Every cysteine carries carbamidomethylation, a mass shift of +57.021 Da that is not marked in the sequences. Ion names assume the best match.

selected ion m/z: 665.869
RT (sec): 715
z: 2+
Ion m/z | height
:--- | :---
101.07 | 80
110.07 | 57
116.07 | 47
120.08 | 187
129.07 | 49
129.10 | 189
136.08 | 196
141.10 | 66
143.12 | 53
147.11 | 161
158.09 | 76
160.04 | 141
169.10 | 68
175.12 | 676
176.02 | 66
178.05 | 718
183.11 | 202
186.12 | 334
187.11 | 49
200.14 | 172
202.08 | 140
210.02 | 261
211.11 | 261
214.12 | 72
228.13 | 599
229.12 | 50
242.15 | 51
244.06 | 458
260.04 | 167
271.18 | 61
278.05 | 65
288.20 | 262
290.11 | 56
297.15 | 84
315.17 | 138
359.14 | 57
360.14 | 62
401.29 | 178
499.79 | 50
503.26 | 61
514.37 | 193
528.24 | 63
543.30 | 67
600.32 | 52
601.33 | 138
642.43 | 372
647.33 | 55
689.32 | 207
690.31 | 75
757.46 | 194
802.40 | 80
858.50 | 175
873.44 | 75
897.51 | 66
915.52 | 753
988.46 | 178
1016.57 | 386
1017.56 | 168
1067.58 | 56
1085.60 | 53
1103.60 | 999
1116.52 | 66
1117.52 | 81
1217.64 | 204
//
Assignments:
| m/z | ion |
|---|---|
| 101.07 | imm. Q |
| 158.09 | y1-NH3 |
| 175.12 | y1 |
| 200.14 | a2 |
| 202.08 | internal NS |
| 211.11 | b2-NH3 |
| 228.13 | b2 |
| 242.15 | internal QL |
| 271.18 | y2-NH3 |
| 288.20 | y2 |
| 297.15 | b3-H2O |
| 315.17 | b3 |
| 401.29 | y3 |
| 499.79 | y9-H2O(2+) |
| 514.37 | y4 |
| 543.30 | y10-H2O(2+) |
| 600.32 | y11-H2O(2+) |
| 642.43 | y5 |
| 757.46 | y6 |
| 858.50 | y7 |
| 897.51 | y8-H2O |
| 915.52 | y8 |
| 1016.57 | y9 |
| 1085.60 | y10-H2O |
| 1103.60 | y10 |
| 1217.64 | y11 |
Peptide call: INSTGTDQLIIR
Assignment confidence: 0.99
Molecular formula: C56H99N17O20; Calculated mass: 1329.7252 Da; Matched intensity: 55%; Backbone bonds with an ion: 11 of 11; Protein: Ubiquitin domain-containing protein (DDB_G0269462, Q55DZ2)

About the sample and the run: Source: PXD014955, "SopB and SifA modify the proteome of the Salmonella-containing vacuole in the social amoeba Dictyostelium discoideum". Organisms in this study: Dictyostelium discoideum and Salmonella enterica subsp. enterica serovar Typhimurium str. 14028S. Sample details: fraction: gel slice 1. Protein digestion was performed with trypsin. Fragmentation: HCD; instrument: Q Exactive.